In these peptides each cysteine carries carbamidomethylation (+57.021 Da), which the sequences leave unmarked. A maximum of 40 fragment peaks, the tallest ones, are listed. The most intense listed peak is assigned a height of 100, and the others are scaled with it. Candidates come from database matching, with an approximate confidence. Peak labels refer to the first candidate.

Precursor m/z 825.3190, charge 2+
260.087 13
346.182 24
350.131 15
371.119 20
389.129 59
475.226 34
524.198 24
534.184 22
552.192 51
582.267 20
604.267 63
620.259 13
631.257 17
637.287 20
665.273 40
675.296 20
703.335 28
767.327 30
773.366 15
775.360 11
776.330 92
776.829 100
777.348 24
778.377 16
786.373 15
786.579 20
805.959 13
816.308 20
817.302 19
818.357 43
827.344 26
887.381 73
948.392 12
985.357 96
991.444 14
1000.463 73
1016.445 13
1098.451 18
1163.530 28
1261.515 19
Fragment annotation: {"346.182": "y3 +GNR", "475.226": "y4 +E", "604.267": "y5 +E", "703.335": "y6 +V", "818.357": "y7 +D", "985.357": "y8 +S[Phospho]", "1098.451": "y9 +I", "1261.515": "y10 +Y", "631.257": "y10^2", "260.087": "b3 +SDG", "389.129": "b4 +E", "552.192": "b5 +Y", "665.273": "b6 +I", "887.381": "y8-H3PO4", "1000.463": "y9-H3PO4", "1163.530": "y10-H3PO4", "582.267": "y10-H3PO4^2", "675.296": "y12-H3PO4^2", "371.119": "b4-H2O", "534.184": "b5-H2O", "948.392": "b9-H3PO4", "524.198": "a5", "776.330": "parent-H3PO4^2", "816.308": "parent-H2O^2", "350.131": "internal GEY", "776.829": "parent-H3PO4^2+i"}
Top candidate: SDGEYIS[Phospho]DVEEGNR
Confidence: 99%
Modifications: phosphorylation on S7
Formula: C63H97N18O32P
Share of listed intensity explained: 80%
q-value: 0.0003
Cleavage: one end was not made by the enzyme

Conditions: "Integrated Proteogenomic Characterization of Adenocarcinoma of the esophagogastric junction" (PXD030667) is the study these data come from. Taxonomy: Homo sapiens. Digestion protease: trypsin. Mass spectrometer used: autoflex.